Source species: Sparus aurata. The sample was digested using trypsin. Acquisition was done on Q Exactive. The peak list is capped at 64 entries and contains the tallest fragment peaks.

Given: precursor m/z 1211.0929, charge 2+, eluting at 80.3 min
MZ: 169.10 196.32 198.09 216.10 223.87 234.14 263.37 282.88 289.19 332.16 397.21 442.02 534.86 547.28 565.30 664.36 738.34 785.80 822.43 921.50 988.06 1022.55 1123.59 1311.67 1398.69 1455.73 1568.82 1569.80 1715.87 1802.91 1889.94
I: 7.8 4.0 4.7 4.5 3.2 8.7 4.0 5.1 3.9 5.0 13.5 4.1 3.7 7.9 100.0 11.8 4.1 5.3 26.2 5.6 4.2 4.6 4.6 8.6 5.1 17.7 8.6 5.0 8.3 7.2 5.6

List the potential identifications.
  TSAGSQSSFLGSSTTTVGTVPAYSK (confidence 99%)

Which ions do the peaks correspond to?
169.10 is PA internal, 198.09 is SQ-H2O internal, 216.10 is SQ internal, 234.14 is y2, 332.16 is PAY internal, 397.21 is y3, 547.28 is y5-H2O, 565.30 is y5, 664.36 is y6, 822.43 is y8, 921.50 is y9, 1022.55 is y10, 1123.59 is y11, 1311.67 is y13, 1455.73 is y15, 1568.82 is y16, 1715.87 is y17, 1802.91 is y18, 1889.94 is y19

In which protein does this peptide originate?
Desmoglein-2-like (LOC115592030, A0A671UXE2), residues 1101 to 1125.

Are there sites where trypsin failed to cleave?
None were missed.

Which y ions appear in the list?
y2, y3, y5, y6, y8, y9, y10, y11, y13, y15, y16, y17, y18 and y19.

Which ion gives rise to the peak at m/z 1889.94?
m/z 1889.94 corresponds to y19, i.e. the last 19 residues (SSFLGSSTTTVGTVPAYSK), charge 1+.